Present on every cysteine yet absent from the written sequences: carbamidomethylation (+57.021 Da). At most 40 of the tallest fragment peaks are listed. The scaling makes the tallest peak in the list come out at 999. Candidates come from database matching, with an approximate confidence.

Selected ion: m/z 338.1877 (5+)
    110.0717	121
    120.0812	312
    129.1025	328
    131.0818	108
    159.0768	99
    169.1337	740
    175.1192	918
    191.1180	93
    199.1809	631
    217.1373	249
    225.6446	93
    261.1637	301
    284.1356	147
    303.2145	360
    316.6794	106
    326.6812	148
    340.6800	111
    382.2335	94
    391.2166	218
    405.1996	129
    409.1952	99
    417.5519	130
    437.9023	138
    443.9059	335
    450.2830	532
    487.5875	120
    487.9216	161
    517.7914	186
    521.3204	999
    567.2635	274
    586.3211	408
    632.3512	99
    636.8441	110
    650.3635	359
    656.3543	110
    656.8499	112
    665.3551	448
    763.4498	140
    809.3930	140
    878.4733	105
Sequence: LIMGTHRDLEAFKR (confident)
Mods: none
Theoretical neutral mass: 1685.9035 Da
Precursor mass error: -0.8 ppm
Intensity explained: 74%
Bond coverage: 12 of 13
Protein: Break repair meiotic recombinase recruitment factor 1 (BRME1, Q0VDD7)
Observed mass: 1685.902 Da
Residues the ladder does not order: none
Explained peaks: y1+ 175.1192 | y2+ 303.2145 | y3+ 450.2830 | y3++ 225.6446 | y4+ 521.3204 | y4++ 261.1637 | y5+ 650.3635 | y6+ 763.4498 | y7+ 878.4733 | y8++ 517.7914 | y9++ 586.3211 | y9+++ 391.2166 | y10++ 636.8441 | y11++ 665.3551 | y11+++ 443.9059 | y12+++ 487.5875 | y5-H2O+ 632.3512 | y5-H2O++ 316.6794 | y11-H2O++ 656.3543 | a2+ 199.1809 | int. GT-CO 131.0818 | int. GT 159.0768 | int. HRD 409.1952 | Imm-H 110.0717 | Imm-F 120.0812 | y12+++ isotope 487.9216 | y11-H2O++ isotope 656.8499

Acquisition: The specimen is from Homo sapiens. Digestion enzyme: trypsin. Fragmentation | HCD.